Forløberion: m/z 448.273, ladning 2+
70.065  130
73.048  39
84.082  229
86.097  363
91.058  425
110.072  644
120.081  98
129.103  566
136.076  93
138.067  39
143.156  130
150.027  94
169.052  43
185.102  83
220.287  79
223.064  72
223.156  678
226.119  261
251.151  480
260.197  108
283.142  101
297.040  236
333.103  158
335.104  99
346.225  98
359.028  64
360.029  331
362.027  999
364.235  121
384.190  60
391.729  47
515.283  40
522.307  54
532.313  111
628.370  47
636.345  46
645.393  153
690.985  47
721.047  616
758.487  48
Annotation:
260.197 → y2 +KI
532.313 → y5 +TGN
645.393 → y6 +I
758.487 → y7 +I
251.151 → b2 +HI
364.235 → b3 +I
522.307 → b5 +TG
636.345 → b6 +N
515.283 → y5-17
628.370 → y6-17
346.225 → b3-18
223.156 → a2
84.082 → K-17 immonium
86.097 → L/I immonium
110.072 → H immonium
Call: HIITGNKI
P(correct): 55%
Close rivals: HLINGTIK 45%
More than one sequence is compatible with the scan.
Measured neutral mass: 894.531 Da

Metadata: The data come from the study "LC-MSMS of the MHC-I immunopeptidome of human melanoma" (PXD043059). Organism: Homo sapiens. Sample details: extract: MHC class I immunoprecipitated peptides. A protease was not used on the sample before the peptides were measured. Note that the instrument was orbitrap.